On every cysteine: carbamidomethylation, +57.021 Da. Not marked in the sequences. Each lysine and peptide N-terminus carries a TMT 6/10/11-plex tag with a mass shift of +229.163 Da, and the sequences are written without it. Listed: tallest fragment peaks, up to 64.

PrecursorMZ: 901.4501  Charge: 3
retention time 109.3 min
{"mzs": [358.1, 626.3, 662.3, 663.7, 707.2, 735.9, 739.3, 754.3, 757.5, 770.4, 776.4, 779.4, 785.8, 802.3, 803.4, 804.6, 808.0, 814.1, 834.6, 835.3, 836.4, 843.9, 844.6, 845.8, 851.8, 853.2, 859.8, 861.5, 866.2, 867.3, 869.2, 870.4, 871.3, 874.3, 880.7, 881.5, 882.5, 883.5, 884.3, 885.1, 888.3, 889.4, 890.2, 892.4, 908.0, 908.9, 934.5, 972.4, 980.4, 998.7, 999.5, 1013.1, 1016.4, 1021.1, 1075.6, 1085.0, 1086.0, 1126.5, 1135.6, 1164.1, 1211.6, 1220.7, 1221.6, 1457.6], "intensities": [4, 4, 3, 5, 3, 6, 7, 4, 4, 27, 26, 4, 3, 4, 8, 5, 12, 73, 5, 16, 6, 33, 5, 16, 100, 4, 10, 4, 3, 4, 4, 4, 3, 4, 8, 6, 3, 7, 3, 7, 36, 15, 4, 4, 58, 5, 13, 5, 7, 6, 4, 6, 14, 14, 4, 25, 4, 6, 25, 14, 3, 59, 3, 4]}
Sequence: GAPPPGEPGLSHSGSEQPEQTGLLM
Assignment confidence: near certain
Modifications: only the fixed ones
Calculated mass: 2701.3220 Da
Precursor mass error: +2.4 ppm
Cleavages seen: 12 of 24
Observed mass: 2701.328 Da
Termini: one end was not made by the enzyme
Residues whose order the peaks leave open: G1-E7, P8-S11, P18-E19, G22-L23, L24-M25
Marked peaks: 662.3 [y6]; 663.7 [b12^2]; 707.2 [b13^2]; 735.9 [b14^2]; 757.5 [y14^2]; 770.4 [b15-H2O^2]; 779.4 [b15^2]; 835.3 [b7]; 836.4 [b7 isotope]; 843.9 [b16^2]; 870.4 [y8-H2O]; 888.3 [y8]; 889.4 [y8 isotope]; 908.0 [b17^2]; 934.5 [y18^2]; 1016.4 [y9]; 1021.1 [b19^2]; 1085.0 [b20^2]; 1135.6 [b21^2]; 1164.1 [b22^2 or y23-H2O^2]; 1220.7 [b23^2]

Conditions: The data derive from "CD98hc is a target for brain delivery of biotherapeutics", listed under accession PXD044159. Sample organism: Homo sapiens. The proteins were cleaved with trypsin. Acquired on Orbitrap Fusion with CID. Fragment masses are of low resolution, good to about 0.5 m/z.